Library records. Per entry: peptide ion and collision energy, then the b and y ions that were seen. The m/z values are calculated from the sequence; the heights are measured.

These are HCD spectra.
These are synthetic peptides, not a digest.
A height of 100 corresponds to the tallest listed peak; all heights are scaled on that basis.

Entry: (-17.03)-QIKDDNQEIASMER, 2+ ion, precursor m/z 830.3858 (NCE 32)
175.119=36 = y(1); 225.123=2 = b(2); 304.162=12 = y(2); 353.218=5 = b(3); 435.202=20 = y(3)
468.245=38 = b(4); 522.234=49 = y(4); 534.254=1 = b(9)++; 583.272=39 = b(5); 593.271=100 = y(5)
697.315=14 = b(6); 706.355=58 = y(6); 718.328=32 = y(12)++; 825.374=6 = b(7); 835.398=58 = y(7)
954.416=6 = b(8); 963.456=30 = y(8); 1067.500=2 = b(9); 1077.499=35 = y(9); 1138.537=2 = b(10)
1192.526=31 = y(10); 1225.570=1 = b(11); 1307.553=42 = y(11); 1435.648=2 = y(12)

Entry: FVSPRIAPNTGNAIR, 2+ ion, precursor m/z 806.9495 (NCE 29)
175.119=100 = y(1); 247.144=33 = b(2); 334.176=15 = b(3); 359.240=13 = y(3); 570.812=9 = b(11)++
587.330=20 = b(5); 627.833=20 = b(12)++; 640.365=61 = y(12)++; 663.352=44 = b(13)++; 683.881=15 = y(13)++
771.451=43 = b(7); 842.448=76 = y(8); 913.485=56 = y(9); 982.547=13 = b(9); 1026.569=37 = y(10)
1254.659=15 = b(12); 1325.696=20 = b(13); 1438.780=43 = b(14)

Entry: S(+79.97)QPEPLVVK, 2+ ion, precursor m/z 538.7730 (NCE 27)
147.113=3 = y(1); 246.181=3 = y(2); 296.064=6 = b(2); 345.250=1 = y(3); 391.245=56 = y(7)++
555.386=14 = y(5); 684.429=5 = y(6); 781.482=100 = y(7)

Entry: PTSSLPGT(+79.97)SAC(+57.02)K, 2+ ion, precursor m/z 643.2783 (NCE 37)
147.113=28 = y(1); 199.108=98 = b(2); 286.140=25 = b(3); 307.143=100 = y(2); 373.172=68 = b(4)
378.181=50 = y(3); 400.654=10 = y(7)++; 465.213=59 = y(4); 486.256=8 = b(5); 800.301=87 = y(7)
913.385=8 = y(8); 1087.449=6 = y(10); 1188.497=5 = y(11)

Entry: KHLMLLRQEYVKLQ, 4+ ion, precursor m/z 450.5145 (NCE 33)
147.076=100 = y(1); 190.126=2 = b(3)++; 244.166=4 = y(4)++; 255.646=4 = b(4)++; 260.160=85 = y(2)
266.161=36 = b(2); 298.190=15 = b(7)+++; 312.189=4 = b(5)++; 325.697=2 = y(5)++; 379.245=53 = b(3)
383.890=4 = b(9)+++; 388.255=77 = y(3); 487.324=66 = y(4); 510.286=26 = b(4); 510.810=9 = b(8)++
532.298=28 = y(8)++; 557.652=4 = y(13)+++; 575.332=40 = b(9)++; 588.840=72 = y(9)++; 623.370=9 = b(5)
645.382=51 = y(10)++; 650.387=11 = y(5); 656.863=17 = b(10)++; 706.398=8 = b(11)++; 710.903=9 = y(11)++
736.454=2 = b(6)

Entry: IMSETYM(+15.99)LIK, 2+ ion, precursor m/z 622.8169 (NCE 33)
147.113=27 = y(1); 245.132=25 = b(2); 260.197=12 = y(2); 332.164=6 = b(3); 373.281=11 = y(3)
520.316=13 = y(4); 683.380=11 = y(5); 784.427=22 = y(6); 913.470=15 = y(7); 1000.502=100 = y(8)
1131.542=24 = y(9)

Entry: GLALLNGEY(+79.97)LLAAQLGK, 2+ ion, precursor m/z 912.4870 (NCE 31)
147.113=10 = y(1); 171.113=26 = b(2); 204.134=18 = y(2); 242.150=100 = b(3); 317.218=23 = y(3)
355.234=68 = b(4); 445.277=29 = y(4); 468.318=18 = b(5); 516.314=45 = y(5); 587.351=53 = y(6)
700.435=30 = y(7); 813.519=21 = y(8); 1056.549=26 = y(9); 1242.613=60 = y(11); 1356.656=51 = y(12)
1469.740=26 = y(13)

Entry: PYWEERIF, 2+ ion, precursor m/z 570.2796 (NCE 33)
166.086=2 = y(1); 261.123=18 = b(2); 431.198=4 = b(6)++; 435.271=4 = y(3); 447.203=2 = b(3)
564.314=12 = y(4); 693.357=23 = y(5); 879.436=90 = y(6); 1042.499=100 = y(7)